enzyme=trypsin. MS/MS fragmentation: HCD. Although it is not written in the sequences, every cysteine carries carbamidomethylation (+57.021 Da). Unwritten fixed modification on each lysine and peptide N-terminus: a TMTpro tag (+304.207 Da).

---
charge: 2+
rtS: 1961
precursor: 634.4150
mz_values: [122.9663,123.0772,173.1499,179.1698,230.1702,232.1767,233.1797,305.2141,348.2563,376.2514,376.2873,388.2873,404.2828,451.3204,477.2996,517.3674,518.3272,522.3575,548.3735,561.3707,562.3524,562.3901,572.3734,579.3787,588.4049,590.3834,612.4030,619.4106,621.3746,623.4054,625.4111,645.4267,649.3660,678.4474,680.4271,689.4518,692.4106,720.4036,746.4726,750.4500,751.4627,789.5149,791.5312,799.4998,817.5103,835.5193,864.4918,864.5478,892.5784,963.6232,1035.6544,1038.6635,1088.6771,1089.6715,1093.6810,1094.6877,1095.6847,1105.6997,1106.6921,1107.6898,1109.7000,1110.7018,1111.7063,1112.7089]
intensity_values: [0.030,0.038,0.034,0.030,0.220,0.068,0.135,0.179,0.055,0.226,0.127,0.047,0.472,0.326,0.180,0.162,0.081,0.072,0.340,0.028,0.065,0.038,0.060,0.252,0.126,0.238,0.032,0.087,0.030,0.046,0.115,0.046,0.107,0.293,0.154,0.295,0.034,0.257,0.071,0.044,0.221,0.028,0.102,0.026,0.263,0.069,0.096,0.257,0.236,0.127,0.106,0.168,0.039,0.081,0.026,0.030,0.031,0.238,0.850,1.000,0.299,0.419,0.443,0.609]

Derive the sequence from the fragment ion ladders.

Precursor m/z 634.4150 at 2+ works out to 1266.815 Da neutral mass.

Stepping through the y ions from the C-terminus, beginning from water plus a proton (19.018):
y1 451.3204: +432.3026 = K(+304.21)
y2 522.3575: +71.0371 = A
y3 623.4054: +101.0479 = T
y4 680.4271: +57.0217 = G
y5 751.4627: +71.0356 = A
y6 864.5478: +113.0851 = L/I
From the final y ion to the whole peptide (MH+): 403.27 = V with the terminal +304.21

Beginning at a proton (1.007), read the b ions from the N-terminus:
b1 404.2828: +403.2755 = V with the terminal +304.21
b2 517.3674: +113.0846 = L/I
b3 588.4049: +71.0375 = A
b4 645.4267: +57.0218 = G
b5 746.4726: +101.0459 = T
b6 817.5103: +71.0377 = A
The last b ion falls 432.30 short of MH+ minus water, which corresponds to K(+304.21)

The peptide that matches is VIAGTAK, with a calculated mass of 1266.816 Da. Telling L from I takes more than these masses.

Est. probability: 99%
Fragment assignments:
| m/z | ion |
|---|---|
| 305.2141 | intact tag |
| 376.2873 | a1 |
| 404.2828 | b1 |
| 451.3204 | y1 |
| 517.3674 | b2 |
| 522.3575 | y2 |
| 588.4049 | b3 |
| 623.4054 | y3 |
| 625.4111 | prec-18(2+) |
| 645.4267 | b4 |
| 680.4271 | y4 |
| 746.4726 | b5 |
| 751.4627 | y5 |
| 789.5149 | a6 |
| 799.4998 | b6-18 |
| 817.5103 | b6 |
| 864.5478 | y6 |